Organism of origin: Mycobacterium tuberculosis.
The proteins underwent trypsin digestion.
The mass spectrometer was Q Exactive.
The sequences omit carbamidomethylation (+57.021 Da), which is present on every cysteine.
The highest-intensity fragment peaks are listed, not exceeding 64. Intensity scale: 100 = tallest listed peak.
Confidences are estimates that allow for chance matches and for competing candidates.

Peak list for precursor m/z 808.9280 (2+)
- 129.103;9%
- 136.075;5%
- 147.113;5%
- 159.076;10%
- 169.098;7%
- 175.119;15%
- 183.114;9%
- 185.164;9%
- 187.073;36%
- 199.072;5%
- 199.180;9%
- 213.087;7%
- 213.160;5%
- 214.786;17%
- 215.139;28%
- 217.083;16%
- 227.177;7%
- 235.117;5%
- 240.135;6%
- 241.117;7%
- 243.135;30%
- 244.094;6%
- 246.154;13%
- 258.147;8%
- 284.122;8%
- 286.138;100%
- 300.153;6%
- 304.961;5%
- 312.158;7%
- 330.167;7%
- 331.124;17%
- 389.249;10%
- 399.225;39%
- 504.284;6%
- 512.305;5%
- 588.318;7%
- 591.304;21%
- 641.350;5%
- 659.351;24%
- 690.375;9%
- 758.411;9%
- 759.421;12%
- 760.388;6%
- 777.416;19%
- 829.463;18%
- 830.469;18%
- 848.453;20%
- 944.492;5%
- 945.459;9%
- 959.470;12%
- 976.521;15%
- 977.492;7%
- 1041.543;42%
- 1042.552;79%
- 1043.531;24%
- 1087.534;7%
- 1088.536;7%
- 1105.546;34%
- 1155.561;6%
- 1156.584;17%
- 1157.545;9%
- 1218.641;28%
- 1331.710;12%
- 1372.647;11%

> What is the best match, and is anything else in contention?
DAVLLEQASVSDNKK, high

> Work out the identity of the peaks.
147.113 y1, 389.249 y3, 504.284 y4, 591.304 y5, 690.375 y6, 777.416 y7, 848.453 y8, 976.521 y9, 1105.546 y10, 1218.641 y11, 1331.710 y12, 187.073 b2, 286.138 b3, 399.225 b4, 512.305 b5, 641.350 b6, 129.103 y1-H2O, 760.388 y7-NH3, 959.470 y9-NH3, 1087.534 y10-H2O, 1088.536 y10-NH3, 159.076 a2, 258.147 a3, 185.164 int. VL-CO, 199.180 int. LL-CO, 213.160 int. VL, 215.139 int. LE-CO, 227.177 int. LL, 243.135 int. LE